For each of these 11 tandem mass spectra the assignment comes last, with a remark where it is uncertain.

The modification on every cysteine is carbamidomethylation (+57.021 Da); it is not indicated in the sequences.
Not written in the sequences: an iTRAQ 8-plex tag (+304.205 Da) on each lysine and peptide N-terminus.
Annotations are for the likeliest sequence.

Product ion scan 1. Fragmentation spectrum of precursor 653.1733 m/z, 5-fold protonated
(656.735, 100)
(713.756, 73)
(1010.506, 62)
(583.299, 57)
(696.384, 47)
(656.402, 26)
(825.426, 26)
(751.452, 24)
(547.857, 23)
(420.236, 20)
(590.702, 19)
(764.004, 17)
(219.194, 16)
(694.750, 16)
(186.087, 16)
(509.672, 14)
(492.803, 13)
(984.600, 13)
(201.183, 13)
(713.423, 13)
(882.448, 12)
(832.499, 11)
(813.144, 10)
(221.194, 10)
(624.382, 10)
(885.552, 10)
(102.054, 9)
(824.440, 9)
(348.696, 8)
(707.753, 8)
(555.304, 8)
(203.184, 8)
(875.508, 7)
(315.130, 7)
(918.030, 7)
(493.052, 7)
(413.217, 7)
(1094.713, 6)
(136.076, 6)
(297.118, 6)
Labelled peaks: [(1094.713, "y4"), (547.857, "y4++"), (764.004, "y5++ +K"), (509.672, "y5+++"), (885.552, "y8++ +GAD"), (590.702, "y8+++"), (624.382, "y9+++ +T"), (984.600, "y10++ +P"), (656.735, "y10+++"), (694.750, "y11+++ +N"), (713.756, "y12+++ +G"), (751.452, "y13+++ +I"), (813.144, "y15+++ +GQ"), (420.236, "b1 +D"), (583.299, "b2 +Y"), (696.384, "b3 +L"), (825.426, "b4 +Q(+0.98)"), (882.448, "b5 +G"), (1010.506, "b6 +Q"), (555.304, "a2"), (186.087, "internal-GQ"), (315.130, "internal-Q(+0.98)GQ"), (413.217, "internal-QIGN"), (136.076, "imm(Y)")]
Peptide: DYLQ(+0.98)GQIGNPTGADKPNKK - 90%

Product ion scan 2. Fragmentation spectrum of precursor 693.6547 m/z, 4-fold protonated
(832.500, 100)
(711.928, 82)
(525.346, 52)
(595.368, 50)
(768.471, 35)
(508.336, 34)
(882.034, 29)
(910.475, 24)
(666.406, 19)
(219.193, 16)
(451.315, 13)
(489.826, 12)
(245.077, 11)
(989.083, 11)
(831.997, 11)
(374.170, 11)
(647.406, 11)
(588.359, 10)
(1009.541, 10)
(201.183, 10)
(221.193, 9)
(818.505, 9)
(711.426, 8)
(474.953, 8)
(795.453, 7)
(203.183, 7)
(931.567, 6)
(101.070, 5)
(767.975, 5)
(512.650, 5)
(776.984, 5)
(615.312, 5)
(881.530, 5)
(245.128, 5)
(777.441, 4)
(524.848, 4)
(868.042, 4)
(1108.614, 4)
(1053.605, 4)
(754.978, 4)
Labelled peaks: [(451.315, "y1 +K"), (508.336, "y2 +G"), (595.368, "y3 +S"), (666.406, "y4 +A"), (795.453, "y5 +E"), (910.475, "y6 +D"), (1009.541, "y7 +V"), (1108.614, "y8 +V"), (489.826, "b3++ +LQK"), (525.346, "b4++ +A"), (647.406, "b6++ +PF"), (711.928, "b7++ +E"), (768.471, "b8++ +I"), (832.500, "b9++ +Q"), (882.034, "b10++ +V"), (931.567, "b11++ +V"), (989.083, "b12++ +D"), (1053.605, "b13++ +E"), (777.441, "y5-H2O"), (245.077, "internal-DE"), (245.128, "internal-PF"), (374.170, "internal-PFE"), (615.312, "internal-PFEIQ"), (101.070, "imm(Q)")]
Peptide: LQKAPFEIQVVDEASGK - 99%

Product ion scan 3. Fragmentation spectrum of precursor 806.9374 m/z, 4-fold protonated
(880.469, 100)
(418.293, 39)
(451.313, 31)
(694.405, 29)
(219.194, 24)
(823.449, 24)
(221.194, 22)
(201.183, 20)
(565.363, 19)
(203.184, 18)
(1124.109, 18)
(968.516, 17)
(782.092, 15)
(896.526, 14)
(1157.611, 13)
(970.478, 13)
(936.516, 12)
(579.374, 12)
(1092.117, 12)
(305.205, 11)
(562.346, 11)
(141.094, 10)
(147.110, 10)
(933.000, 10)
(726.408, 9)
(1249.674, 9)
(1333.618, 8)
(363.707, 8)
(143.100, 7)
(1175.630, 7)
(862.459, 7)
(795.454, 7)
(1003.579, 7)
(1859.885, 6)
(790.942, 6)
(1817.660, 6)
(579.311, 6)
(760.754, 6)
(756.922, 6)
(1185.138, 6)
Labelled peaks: [(451.313, "y1 +K"), (579.374, "y2 +Q"), (726.408, "y3 +M(+15.99)"), (363.707, "y3++"), (970.478, "y5 +DE"), (1333.618, "y8 +DTF"), (933.000, "y10++ +KV"), (968.516, "y11++ +A"), (1124.109, "y14++ +PTI"), (782.092, "y15+++ +P"), (418.293, "b1 +I"), (565.363, "b2 +F"), (694.405, "b3 +E"), (823.449, "b4 +E"), (880.469, "b5 +G"), (1175.630, "b8 +PPT"), (896.526, "b11++ +IAK"), (1003.579, "b13++ +VD"), (1185.138, "b16++ +TFD"), (1249.674, "b17++ +E"), (562.346, "y2-NH3"), (936.516, "y11-CH4SO++"), (1092.117, "y14-CH4SO++"), (862.459, "b5-H2O"), (1157.611, "b8-H2O"), (795.454, "a4")]
Peptide: IFEEGPPTIAKVDTFDEM(+15.99)QK selected as M+1 - 99%

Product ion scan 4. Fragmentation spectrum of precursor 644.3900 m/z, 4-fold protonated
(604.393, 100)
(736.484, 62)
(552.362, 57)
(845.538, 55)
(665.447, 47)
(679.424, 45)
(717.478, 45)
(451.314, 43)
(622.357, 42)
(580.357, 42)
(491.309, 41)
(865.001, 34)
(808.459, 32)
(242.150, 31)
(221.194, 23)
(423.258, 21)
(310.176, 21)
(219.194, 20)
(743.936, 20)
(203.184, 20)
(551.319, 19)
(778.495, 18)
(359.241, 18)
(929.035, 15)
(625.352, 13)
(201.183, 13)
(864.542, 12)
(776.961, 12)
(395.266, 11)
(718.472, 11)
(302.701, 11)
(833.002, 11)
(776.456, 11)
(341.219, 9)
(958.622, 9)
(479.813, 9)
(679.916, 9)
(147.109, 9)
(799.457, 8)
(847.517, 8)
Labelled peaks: [(451.314, "y1 +K"), (580.357, "y2 +E"), (679.424, "y3 +V"), (778.495, "y4 +V"), (743.936, "y7++ +EM(+15.99)K"), (808.459, "y8++ +E"), (865.001, "y9++ +L"), (929.035, "y10++ +Q"), (491.309, "b2 +SV"), (604.393, "b3 +L"), (717.478, "b4 +I"), (845.538, "b5 +Q"), (958.622, "b6 +L"), (776.456, "y8-CH4SO++"), (799.457, "y8-H2O++"), (833.002, "y9-CH4SO++"), (242.150, "internal-IQ"), (718.472, "b4 isotope"), (776.961, "y8-CH4SO++ isotope")]
Peptide: SVLIQLEEM(+15.99)KVVEK selected as M+1 - 99%

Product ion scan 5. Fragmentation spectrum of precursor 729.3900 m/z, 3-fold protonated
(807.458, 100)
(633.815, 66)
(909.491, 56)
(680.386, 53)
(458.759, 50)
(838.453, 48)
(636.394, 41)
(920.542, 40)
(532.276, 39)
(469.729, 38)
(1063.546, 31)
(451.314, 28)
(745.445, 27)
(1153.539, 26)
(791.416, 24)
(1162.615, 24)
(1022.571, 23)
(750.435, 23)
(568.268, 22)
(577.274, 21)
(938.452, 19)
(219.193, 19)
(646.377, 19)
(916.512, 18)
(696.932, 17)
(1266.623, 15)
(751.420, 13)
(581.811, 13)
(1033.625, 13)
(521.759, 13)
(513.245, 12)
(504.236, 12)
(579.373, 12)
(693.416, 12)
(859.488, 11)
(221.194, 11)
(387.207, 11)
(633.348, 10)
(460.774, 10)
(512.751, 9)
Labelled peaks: [(451.314, "y1 +K"), (579.373, "y2 +Q"), (636.394, "y3 +G"), (693.416, "y4 +G"), (750.435, "y5 +G"), (807.458, "y6 +G"), (920.542, "y7 +L"), (460.774, "y7++"), (1033.625, "y8 +L"), (633.348, "b3 +EAQ"), (791.416, "b5 +SA"), (938.452, "b6 +M(+15.99)"), (1153.539, "b8 +SQ"), (1266.623, "b9 +L")]
Peptide: EAQSAM(+15.99)SQLLGGGGQK - 99%

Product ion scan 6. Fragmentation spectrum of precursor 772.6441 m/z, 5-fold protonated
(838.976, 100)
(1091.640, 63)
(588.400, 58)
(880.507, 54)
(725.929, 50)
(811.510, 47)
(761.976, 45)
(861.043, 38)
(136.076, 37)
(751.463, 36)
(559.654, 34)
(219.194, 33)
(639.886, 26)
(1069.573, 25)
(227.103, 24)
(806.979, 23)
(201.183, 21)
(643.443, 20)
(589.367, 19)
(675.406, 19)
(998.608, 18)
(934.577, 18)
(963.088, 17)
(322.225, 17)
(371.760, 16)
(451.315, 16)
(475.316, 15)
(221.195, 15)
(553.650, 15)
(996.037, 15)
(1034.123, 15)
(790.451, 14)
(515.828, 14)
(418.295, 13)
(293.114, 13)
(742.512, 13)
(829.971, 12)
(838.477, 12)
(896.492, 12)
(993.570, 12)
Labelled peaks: [(451.315, "y1 +K"), (515.828, "y3++ +M(+15.99)K"), (589.367, "y4++ +F"), (639.886, "y5++ +T"), (675.406, "y6++ +A"), (725.929, "y7++ +T"), (790.451, "y8++ +E"), (838.976, "y9++ +P"), (559.654, "y9+++"), (896.492, "y10++ +D"), (996.037, "y13++ +GAA"), (1069.573, "y14++ +F"), (993.570, "y19+++"), (418.295, "b1 +L"), (475.316, "b2 +G"), (588.400, "b3 +L"), (751.463, "b4 +Y"), (880.507, "b5 +E"), (761.976, "b8++ +PIK"), (811.510, "b9++ +V"), (861.043, "b10++ +V"), (934.577, "b11++ +F"), (963.088, "b12++ +G"), (998.608, "b13++ +A"), (1034.123, "b14++ +A"), (1091.640, "b15++ +D"), (806.979, "y9-CH4SO++"), (829.971, "y9-H2O++"), (227.103, "internal-EP"), (293.114, "internal-YE"), (643.443, "internal-PIK"), (742.512, "internal-PIKV"), (136.076, "imm(Y)")]
Peptide: LGLYEPIKVVFGAADPETATFM(+15.99)KK selected as M+1 - 99%

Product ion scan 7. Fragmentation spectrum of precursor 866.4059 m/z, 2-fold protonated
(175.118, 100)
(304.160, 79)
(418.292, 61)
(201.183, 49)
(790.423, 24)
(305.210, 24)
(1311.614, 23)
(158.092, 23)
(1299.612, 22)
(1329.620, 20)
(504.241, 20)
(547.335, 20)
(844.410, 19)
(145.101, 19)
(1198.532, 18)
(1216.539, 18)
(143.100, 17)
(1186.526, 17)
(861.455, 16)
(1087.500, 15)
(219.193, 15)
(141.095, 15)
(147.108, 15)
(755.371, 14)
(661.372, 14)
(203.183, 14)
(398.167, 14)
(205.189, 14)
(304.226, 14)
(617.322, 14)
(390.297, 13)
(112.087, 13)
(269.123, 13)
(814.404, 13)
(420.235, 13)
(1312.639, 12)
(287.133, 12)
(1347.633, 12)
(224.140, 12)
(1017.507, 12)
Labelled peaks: [(175.118, "y1 +R"), (304.160, "y2 +E"), (504.241, "y4 +AE"), (617.322, "y5 +L"), (418.292, "b1 +I"), (547.335, "b2 +E"), (661.372, "b3 +N"), (790.423, "b4 +E"), (861.455, "b5 +A"), (1299.612, "b9"), (158.092, "y1-NH3"), (287.133, "y2-NH3"), (1087.500, "y10-H3PO4"), (1216.539, "y11-H3PO4"), (1017.507, "b7-H3PO4"), (390.297, "a1"), (112.087, "imm(R-NH3)"), (305.210, "intact tag")]
Peptide: IENEASS(+79.97)LAEER - 80%; alternatively IENEAS(+79.97)SLAEER - 20%
The peaks do not settle the modification site.

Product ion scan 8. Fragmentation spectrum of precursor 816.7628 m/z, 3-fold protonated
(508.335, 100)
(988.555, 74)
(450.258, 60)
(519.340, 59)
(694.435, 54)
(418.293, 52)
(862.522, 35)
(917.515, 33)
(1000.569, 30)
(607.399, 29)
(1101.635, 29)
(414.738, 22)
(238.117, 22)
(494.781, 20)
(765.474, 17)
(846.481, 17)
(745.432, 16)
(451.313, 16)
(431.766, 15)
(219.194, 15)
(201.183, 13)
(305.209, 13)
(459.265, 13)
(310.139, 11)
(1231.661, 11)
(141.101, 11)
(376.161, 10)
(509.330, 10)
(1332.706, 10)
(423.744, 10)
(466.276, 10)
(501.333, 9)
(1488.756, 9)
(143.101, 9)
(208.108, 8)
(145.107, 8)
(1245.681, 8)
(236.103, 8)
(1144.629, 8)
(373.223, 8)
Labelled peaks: [(451.313, "y1 +K"), (508.335, "y2 +G"), (607.399, "y3 +V"), (694.435, "y4 +S"), (765.474, "y5 +A"), (862.522, "y6 +P"), (431.766, "y6++"), (418.293, "b1 +I"), (519.340, "b2 +T"), (745.432, "b4 +PE"), (846.481, "b5 +T"), (917.515, "b6 +A"), (988.555, "b7 +A"), (1101.635, "b8 +L"), (1245.681, "b10 +SG"), (1332.706, "b11 +S"), (466.276, "y7-H3PO4++"), (501.333, "b2-H2O"), (1488.756, "b13-H3PO4"), (305.209, "intact tag"), (509.330, "y2 isotope")]
Peptide: ITPETAALSGSSS(+79.97)PASVGK - 85%; alternatively ITPETAALSGSS(+79.97)SPASVGK - 10%
The peaks do not settle the modification site.

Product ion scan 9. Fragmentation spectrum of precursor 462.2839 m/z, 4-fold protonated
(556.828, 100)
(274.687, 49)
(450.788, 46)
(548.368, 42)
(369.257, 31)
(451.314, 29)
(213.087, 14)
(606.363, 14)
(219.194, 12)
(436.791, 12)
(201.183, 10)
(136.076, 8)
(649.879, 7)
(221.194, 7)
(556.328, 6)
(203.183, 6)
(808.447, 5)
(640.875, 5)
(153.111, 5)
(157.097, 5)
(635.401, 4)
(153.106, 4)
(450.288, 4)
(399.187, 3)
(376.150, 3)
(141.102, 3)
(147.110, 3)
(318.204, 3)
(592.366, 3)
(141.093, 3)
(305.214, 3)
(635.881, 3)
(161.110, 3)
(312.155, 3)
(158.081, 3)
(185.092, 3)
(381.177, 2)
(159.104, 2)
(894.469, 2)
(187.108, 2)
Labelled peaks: [(451.314, "y1 +K"), (548.368, "y2 +P"), (274.687, "y2++"), (635.401, "y3 +S"), (318.204, "y3++"), (369.257, "b1++ +K"), (450.788, "b2++ +Y"), (556.828, "b4++ +PD"), (606.363, "b5++ +V"), (649.879, "b6++ +S"), (640.875, "b6-H2O++"), (157.097, "internal-SP-CO"), (185.092, "internal-SP"), (187.108, "internal-VS"), (213.087, "internal-PD"), (312.155, "internal-PDV"), (376.150, "internal-YPD"), (399.187, "internal-PDVS"), (136.076, "imm(Y)"), (305.214, "intact tag")]
Peptide: KYPDVSPK - 99%

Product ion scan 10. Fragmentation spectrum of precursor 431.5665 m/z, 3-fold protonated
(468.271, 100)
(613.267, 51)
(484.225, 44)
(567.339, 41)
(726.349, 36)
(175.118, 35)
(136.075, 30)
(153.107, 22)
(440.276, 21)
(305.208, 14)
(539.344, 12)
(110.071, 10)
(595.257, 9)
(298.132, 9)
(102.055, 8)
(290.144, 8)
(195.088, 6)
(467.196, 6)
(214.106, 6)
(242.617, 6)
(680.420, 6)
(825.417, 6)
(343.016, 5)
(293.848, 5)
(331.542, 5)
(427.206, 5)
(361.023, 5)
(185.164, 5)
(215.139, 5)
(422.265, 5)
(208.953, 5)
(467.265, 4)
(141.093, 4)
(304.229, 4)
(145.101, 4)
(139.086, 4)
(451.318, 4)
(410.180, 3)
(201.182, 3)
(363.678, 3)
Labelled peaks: [(175.118, "y1 +R"), (290.144, "y2 +D"), (427.206, "y3 +H"), (214.106, "y3++"), (484.225, "y4 +G"), (242.617, "y4++"), (613.267, "y5 +E"), (726.349, "y6 +L"), (363.678, "y6++"), (825.417, "y7 +V"), (468.271, "b1 +Y"), (567.339, "b2 +V"), (680.420, "b3 +L"), (410.180, "y3-NH3"), (467.196, "y4-NH3"), (595.257, "y5-H2O"), (298.132, "y5-H2O++"), (440.276, "a1"), (539.344, "a2"), (195.088, "internal-GH"), (102.055, "imm(E)"), (110.071, "imm(H)"), (136.075, "imm(Y)"), (305.208, "intact tag")]
Peptide: YVLEGHDR - 99%

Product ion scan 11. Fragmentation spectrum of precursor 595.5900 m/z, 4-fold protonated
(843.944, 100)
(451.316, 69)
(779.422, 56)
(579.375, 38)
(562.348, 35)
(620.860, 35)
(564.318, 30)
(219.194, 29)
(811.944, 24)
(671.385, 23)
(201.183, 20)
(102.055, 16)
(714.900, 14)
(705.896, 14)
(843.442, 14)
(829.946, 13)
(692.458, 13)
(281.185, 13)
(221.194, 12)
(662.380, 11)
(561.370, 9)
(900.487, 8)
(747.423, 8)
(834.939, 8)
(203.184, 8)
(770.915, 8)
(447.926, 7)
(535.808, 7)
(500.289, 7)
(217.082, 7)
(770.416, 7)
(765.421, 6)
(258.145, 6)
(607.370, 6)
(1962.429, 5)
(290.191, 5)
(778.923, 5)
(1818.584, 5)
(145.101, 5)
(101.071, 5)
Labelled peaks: [(451.316, "y1 +K"), (579.375, "y2 +Q"), (290.191, "y2++"), (692.458, "y3 +L"), (500.289, "b3++ +DKM(+15.99)"), (535.808, "b4++ +A"), (564.318, "b5++ +G"), (620.860, "b6++ +L"), (671.385, "b7++ +T"), (714.900, "b8++ +S"), (779.422, "b9++ +E"), (843.944, "b10++ +E"), (900.487, "b11++ +L"), (561.370, "y2-H2O"), (562.348, "y2-NH3"), (662.380, "b7-H2O++"), (705.896, "b8-H2O++"), (770.416, "b9-H2O++"), (770.915, "b9-NH3++"), (834.939, "b10-H2O++"), (217.082, "internal-SE"), (101.071, "imm(Q)"), (102.055, "imm(E)")]
Peptide: DKM(+15.99)AGLTSEELQK selected as M+1 - 99%

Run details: The sample was taken from Phaeodactylum tricornutum. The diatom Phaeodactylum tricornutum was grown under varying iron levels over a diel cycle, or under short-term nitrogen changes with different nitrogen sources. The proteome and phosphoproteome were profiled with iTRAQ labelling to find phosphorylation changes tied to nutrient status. Source instrument: LTQ Orbitrap Velos.